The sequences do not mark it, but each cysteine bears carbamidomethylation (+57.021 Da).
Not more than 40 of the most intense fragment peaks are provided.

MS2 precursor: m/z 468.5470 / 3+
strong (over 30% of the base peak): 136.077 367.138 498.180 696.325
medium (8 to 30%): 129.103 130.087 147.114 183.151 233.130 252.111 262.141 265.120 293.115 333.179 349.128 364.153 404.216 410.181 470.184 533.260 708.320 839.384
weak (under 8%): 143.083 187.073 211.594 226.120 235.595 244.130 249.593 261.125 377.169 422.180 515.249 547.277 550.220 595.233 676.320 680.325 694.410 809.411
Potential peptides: {"HNDMPIYEAADK": "99%"}
Formula: C60H90N16O21S; Calculated mass: 1402.6187 Da; Error: +0.3 ppm; Backbone bonds with an ion: 10 of 11; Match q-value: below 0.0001; Observed mass: 1402.619 Da; Order taken from the database: H1-N2
Assignments: {"y1-H2O": 129.103, "y1-NH3": 130.087, "Y immonium": 136.077, "internal-AA": 143.083, "y1": 147.114, "internal-AD": 187.073, "y2-H2O": 244.130, "b4^2": 249.593, "b2": 252.111, "y2": 262.141, "internal-YE-CO": 265.120, "internal-YE": 293.115, "y3": 333.179, "b3-H2O": 349.128, "internal-YEA": 364.153, "b3": 367.138, "y4": 404.216, "a4": 470.184, "b4": 498.180, "y5-H2O": 515.249, "y5": 533.260, "b5": 595.233, "a6": 680.325, "y6": 696.325, "b6": 708.320, "y7": 809.411}

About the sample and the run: The digesting enzyme was trypsin. Run on Orbitrap Exploris 480, fragmented with HCD.